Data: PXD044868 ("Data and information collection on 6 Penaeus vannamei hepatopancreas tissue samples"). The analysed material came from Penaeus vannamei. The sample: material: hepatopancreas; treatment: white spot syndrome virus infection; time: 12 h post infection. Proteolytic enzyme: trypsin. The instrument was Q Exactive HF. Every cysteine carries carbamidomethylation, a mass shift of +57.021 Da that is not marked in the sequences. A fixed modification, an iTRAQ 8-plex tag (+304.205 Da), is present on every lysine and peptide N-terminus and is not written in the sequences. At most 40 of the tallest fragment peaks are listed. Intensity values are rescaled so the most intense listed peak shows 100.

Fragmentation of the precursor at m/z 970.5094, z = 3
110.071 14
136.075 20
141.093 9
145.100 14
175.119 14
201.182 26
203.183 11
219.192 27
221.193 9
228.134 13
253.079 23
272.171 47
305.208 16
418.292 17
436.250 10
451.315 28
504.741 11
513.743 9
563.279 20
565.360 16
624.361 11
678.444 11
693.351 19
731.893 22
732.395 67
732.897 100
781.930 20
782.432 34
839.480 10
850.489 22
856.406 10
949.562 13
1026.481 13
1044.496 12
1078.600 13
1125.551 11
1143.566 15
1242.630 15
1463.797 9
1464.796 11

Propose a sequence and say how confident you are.
MAADYSTVVQFSNIEVGDLNK, 99%

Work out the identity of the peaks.
451.315 (y1 +K), 565.360 (y2 +N), 678.444 (y3 +L), 850.489 (y5 +GD), 949.562 (y6 +V), 1078.600 (y7 +E), 436.250 (b1 +M), 693.351 (b4 +AAD), 856.406 (b5 +Y), 1044.496 (b7 +ST), 1143.566 (b8 +V), 1242.630 (b9 +V), 1026.481 (b7-H2O), 1125.551 (b8-H2O), 136.075 (imm. Y)